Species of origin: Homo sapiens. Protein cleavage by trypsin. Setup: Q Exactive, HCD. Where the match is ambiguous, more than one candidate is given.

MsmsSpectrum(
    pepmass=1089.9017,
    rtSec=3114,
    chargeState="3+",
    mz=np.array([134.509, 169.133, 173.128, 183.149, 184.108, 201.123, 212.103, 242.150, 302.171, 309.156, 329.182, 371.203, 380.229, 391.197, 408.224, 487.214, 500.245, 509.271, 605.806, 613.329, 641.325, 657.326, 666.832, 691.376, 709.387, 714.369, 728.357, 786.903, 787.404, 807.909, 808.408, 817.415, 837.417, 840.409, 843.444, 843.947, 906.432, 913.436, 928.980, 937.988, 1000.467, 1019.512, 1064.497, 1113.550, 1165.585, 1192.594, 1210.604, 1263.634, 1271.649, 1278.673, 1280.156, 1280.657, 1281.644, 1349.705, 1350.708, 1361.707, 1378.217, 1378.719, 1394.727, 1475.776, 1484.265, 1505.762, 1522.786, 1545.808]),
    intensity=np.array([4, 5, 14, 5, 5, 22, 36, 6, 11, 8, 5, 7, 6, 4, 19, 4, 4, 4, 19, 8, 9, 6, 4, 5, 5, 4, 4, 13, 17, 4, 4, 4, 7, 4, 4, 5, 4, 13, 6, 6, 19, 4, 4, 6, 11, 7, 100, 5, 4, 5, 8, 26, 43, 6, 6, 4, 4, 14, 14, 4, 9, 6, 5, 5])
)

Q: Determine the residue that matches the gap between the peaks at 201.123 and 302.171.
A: With a residue mass of 101.048, threonine (T) matches the gap of 101.048.

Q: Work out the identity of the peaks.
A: 371.20 [y3+ +SHK]; 500.25 [y4+ +E]; 613.33 [y5+ +L]; 728.36 [y6+ +D]; 913.44 [y8+ +GQ]; 1000.47 [y9+ +S]; 1113.55 [y10+ +L]; 1210.60 [y11+ +P]; 605.81 [y11++]; 1281.64 [y12+ +A]; 641.33 [y12++]; 1394.73 [y13+ +I]; 1522.79 [y14+ +Q]; 1280.16 [y24++]; 1378.22 [y26++ +PV]; 201.12 [b2+ +SL]; 302.17 [b3+ +T]; 709.39 [b7+]; 1192.59 [y11-H2O+]; 1263.63 [y12-H2O+]; 1505.76 [y14-NH3+]; 1271.65 [y24-NH3++]; 691.38 [b7-H2O+]; 1019.51 [b10-NH3+]; 807.91 [b16-H2O++]; 808.41 [b16-NH3++]; 928.98 [b18-NH3++]; 173.13 [a2+]; 184.11 [internal-PN-CO]; 212.10 [internal-PN]; 242.15 [internal-IQ]; 309.16 [internal-PNP]; 329.18 [internal-SIQ]; 408.22 [internal-PNPV]

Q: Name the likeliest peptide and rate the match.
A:
1. SLTPNPVPETHTASLSIQIAPLSGQDLESHK	0.99

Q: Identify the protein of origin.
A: Isoform 10 of Sorbin and SH3 domain-containing protein 2 (SORBS2, O94875-10), residues 100 to 130.